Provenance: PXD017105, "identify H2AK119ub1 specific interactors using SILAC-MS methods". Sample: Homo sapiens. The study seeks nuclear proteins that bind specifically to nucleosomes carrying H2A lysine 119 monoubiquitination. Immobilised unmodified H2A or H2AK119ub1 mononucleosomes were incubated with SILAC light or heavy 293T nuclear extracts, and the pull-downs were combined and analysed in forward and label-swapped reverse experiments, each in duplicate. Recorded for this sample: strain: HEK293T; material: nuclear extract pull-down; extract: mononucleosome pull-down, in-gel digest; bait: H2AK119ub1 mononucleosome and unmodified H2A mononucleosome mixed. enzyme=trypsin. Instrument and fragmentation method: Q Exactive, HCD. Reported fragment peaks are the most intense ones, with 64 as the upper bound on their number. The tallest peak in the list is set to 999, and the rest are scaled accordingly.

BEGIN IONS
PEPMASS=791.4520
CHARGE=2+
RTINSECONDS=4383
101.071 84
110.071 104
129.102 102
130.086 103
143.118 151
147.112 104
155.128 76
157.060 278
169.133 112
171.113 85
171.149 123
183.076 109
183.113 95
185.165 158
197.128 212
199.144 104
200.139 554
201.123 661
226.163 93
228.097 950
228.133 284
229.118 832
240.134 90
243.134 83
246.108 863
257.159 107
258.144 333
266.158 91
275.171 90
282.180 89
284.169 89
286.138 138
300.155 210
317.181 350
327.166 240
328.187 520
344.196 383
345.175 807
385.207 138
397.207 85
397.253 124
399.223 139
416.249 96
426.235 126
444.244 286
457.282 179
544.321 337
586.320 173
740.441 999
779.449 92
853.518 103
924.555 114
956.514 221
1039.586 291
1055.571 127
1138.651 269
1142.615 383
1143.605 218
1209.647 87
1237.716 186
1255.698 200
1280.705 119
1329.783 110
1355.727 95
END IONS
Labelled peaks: 155.128 = y1, 284.169 = y2, 397.253 = y3, 544.321 = y4, 740.441 = y6, 853.518 = y7, 924.555 = y8, 1039.586 = y9, 1138.651 = y10, 1237.716 = y11, 246.108 = b3, 345.175 = b4, 444.244 = b5, 266.158 = y2-H2O, 157.060 = b2-H2O, 228.097 = b3-H2O, 327.166 = b4-H2O, 426.235 = b5-H2O, 1280.705 = b13-H2O, 317.181 = a4, 416.249 = a5, 143.118 = int AV-CO, 169.133 = int PV-CO, 171.113 = int AV, 171.149 = int VV-CO, 197.128 = int PV, 199.144 = int VV, 240.134 = int SAV-H2O, 243.134 = int LE, 258.144 = int SAV, 282.180 = int AIP, 286.138 = int VDA, 300.155 = int DAI, 344.196 = int PVF, 385.207 = int VVDA, 397.207 = int DAIP, 399.223 = int VDAI, 457.282 = int IPVF, 586.320 = int PVFLE
What it could be:
* SSAVVVDAIPVFLEK(+8.01) (near certain, 99%)
Modified residues: a heavy SILAC label on K15 | Molecular formula: C67[13C]6H120N14[15N]2O22 | Taxon: Homo sapiens | Neutral mass: 1580.889 Da